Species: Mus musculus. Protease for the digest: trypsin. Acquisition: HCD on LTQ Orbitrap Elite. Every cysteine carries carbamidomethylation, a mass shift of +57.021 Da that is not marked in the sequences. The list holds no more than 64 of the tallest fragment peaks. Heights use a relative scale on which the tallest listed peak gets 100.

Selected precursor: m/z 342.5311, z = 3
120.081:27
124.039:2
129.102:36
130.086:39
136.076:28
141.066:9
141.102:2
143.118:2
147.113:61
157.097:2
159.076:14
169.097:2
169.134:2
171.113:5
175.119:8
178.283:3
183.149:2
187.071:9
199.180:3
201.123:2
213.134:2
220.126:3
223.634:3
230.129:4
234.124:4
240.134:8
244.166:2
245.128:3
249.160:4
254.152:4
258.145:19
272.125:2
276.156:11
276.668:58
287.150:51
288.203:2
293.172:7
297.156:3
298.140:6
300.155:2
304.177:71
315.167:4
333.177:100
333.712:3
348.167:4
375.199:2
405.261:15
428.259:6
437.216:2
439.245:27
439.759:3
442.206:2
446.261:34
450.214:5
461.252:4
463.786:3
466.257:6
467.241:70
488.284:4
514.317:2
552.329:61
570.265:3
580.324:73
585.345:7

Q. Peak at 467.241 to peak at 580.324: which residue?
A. Difference 113.083, in line with leucine or isoleucine (L/I) (residue mass 113.084).

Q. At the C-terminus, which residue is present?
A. Lysine (K)

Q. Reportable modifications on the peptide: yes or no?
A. No reportable modification.

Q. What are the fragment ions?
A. {"147.113": "y1", "276.156": "y2", "333.177": "y3", "446.261": "y4", "223.634": "y4^2", "439.759": "y7^2", "304.177": "b2", "467.241": "b3", "234.124": "b3^2", "580.324": "b4", "129.102": "y1-18", "130.086": "y1-17", "258.145": "y2-18", "315.167": "y3-18", "287.150": "b2-17", "450.214": "b3-17", "439.245": "a3", "552.329": "a4", "143.118": "int IG-28", "159.076": "int GE-28", "171.113": "int IG", "187.071": "int GE", "300.155": "int IGE", "120.081": "immonium F", "136.076": "immonium Y"}

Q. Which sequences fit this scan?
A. FRYLIGEK
Match confidence: near certain, 99%

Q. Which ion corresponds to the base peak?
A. The ion at m/z 333.177 is y3, corresponding to the last 3 residues (GEK), charge 1+.